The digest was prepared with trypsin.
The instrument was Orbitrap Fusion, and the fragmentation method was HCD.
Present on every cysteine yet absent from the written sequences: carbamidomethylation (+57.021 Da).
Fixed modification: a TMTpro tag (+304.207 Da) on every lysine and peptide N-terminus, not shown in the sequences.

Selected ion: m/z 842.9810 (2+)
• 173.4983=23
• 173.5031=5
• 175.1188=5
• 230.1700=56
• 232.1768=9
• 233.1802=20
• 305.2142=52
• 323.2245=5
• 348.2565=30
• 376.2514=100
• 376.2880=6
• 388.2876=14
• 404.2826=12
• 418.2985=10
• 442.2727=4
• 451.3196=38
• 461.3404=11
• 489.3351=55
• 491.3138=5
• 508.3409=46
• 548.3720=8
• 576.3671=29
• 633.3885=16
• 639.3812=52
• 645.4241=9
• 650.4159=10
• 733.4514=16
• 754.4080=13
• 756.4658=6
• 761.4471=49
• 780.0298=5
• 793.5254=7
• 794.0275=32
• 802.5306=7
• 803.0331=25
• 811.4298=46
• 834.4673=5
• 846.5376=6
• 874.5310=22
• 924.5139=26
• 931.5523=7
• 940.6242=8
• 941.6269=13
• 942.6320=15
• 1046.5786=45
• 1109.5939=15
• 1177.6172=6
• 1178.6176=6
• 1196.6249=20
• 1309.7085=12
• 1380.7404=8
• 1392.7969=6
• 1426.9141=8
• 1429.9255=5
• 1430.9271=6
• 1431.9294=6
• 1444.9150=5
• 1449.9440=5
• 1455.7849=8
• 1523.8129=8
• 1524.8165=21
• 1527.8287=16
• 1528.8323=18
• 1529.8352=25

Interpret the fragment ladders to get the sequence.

With a charge of 2+, the precursor at m/z 842.9810 amounts to 1683.947 Da as a neutral molecule.

y series, read from the C-terminus, beginning at water plus a proton (19.018):
y1 451.3196: +432.3018 = K(+304.21)
y2 508.3409: +57.0213 = G
y3 639.3812: +131.0403 = M
y4 754.4080: +115.0268 = D
y5 811.4298: +57.0218 = G
y6 924.5139: +113.0841 = L/I
y8 1109.5939: +185.0800 = tentatively A + N, or G + Q, order unknown
y9 1196.6249: +87.0310 = S
y10 1309.7085: +113.0836 = L/I
From the final y ion to the full peptide (MH+): 375.25 = A with the terminal +304.21

b series, read from the N-terminus, starting from a proton (1.007):
b1 376.2514: +375.2441 = A with the terminal +304.21
b2 489.3351: +113.0837 = L/I
b3 576.3671: +87.0320 = S
b4 633.3885: +57.0214 = G
b5 761.4471: +128.0586 = Q
b6 874.5310: +113.0839 = L/I
b7 931.5523: +57.0213 = G
b8 1046.5786: +115.0263 = D
b9 1177.6172: +131.0386 = M
Last b -> MH+ - H2O (whole peptide): 489.33 = tentatively G + K(+304.21), order unknown

For the matched peptide, AISGQLGDMGK, the calculated mass is 1683.947 Da. Telling L from I takes more than these masses.

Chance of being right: 99%
Fragment ions: {"y1": 451.3196, "y2": 508.3409, "y3": 639.3812, "y4": 754.4080, "y5": 811.4298, "y6": 924.5139, "y8": 1109.5939, "y9": 1196.6249, "y10": 1309.7085, "b1": 376.2514, "b2": 489.3351, "b3": 576.3671, "b4": 633.3885, "b5": 761.4471, "b6": 874.5310, "b7": 931.5523, "b8": 1046.5786, "b9": 1177.6172, "y2-NH3": 491.3138, "y9-H2O": 1178.6176, "a1": 348.2565, "a2": 461.3404, "a3": 548.3720, "a5": 733.4514, "a6": 846.5376, "prec-NH3++": 834.4673, "cleaved tag": 305.2142}